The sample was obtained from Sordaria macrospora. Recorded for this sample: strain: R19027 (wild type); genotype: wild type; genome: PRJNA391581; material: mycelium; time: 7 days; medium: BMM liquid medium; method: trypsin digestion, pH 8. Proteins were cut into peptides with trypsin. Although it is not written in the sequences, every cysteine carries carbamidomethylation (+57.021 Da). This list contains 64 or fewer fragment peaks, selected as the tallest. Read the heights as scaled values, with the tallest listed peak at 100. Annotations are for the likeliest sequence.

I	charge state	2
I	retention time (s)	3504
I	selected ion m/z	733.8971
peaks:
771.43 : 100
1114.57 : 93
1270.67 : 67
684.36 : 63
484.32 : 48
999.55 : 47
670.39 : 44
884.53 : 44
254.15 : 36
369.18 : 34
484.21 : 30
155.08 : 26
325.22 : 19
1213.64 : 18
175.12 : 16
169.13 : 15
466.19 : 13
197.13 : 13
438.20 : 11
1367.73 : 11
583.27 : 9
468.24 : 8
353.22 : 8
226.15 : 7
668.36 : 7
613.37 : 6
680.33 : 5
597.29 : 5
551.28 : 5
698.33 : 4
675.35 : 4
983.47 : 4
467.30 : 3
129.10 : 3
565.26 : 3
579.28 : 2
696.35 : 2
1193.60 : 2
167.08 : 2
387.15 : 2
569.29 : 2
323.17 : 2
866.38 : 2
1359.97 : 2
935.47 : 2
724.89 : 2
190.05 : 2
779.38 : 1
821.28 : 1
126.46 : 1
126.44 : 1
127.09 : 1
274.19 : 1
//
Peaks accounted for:
| m/z | ion |
|---|---|
| 175.12 | y1+ +R |
| 274.19 | y2+ +V |
| 484.32 | y4+ +PL |
| 613.37 | y5+ +E |
| 670.39 | y6+ +G |
| 771.43 | y7+ +T |
| 884.53 | y8+ +I |
| 999.55 | y9+ +D |
| 1114.57 | y10+ +D |
| 1213.64 | y11+ +V |
| 1270.67 | y12+ +G |
| 1367.73 | y13+ +P |
| 684.36 | y13++ |
| 197.13 | b2+ +VP |
| 254.15 | b3+ +G |
| 353.22 | b4+ +V |
| 468.24 | b5+ +D |
| 583.27 | b6+ +D |
| 696.35 | b7+ +I |
| 983.47 | b10+ +TGE |
| 1193.60 | b12+ +PL |
| 467.30 | y4-NH3+ |
| 675.35 | y13-H2O++ |
| 565.26 | b6-H2O+ |
| 779.38 | b8-H2O+ |
| 169.13 | a2+ |
| 226.15 | a3+ |
| 325.22 | a4+ |
| 668.36 | a7+ |
| 724.89 | p-H2O++ |
| 127.09 | int. PG-CO |
| 155.08 | int. PG |
| 369.18 | int. PGVD |
| 387.15 | int. GVDD |
| 484.21 | int. PGVDD |
| 597.29 | int. PGVDDI |
Possible sequences: {"VPGVDDITGEPLVR": "confident"}
Monoisotopic mass: 1465.7777 Da
Mass error: +1.4 ppm
Matched intensity: 93%
Bond coverage: 12 of 13
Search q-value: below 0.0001
Species: Sordaria macrospora
Order taken from the database: P11-L12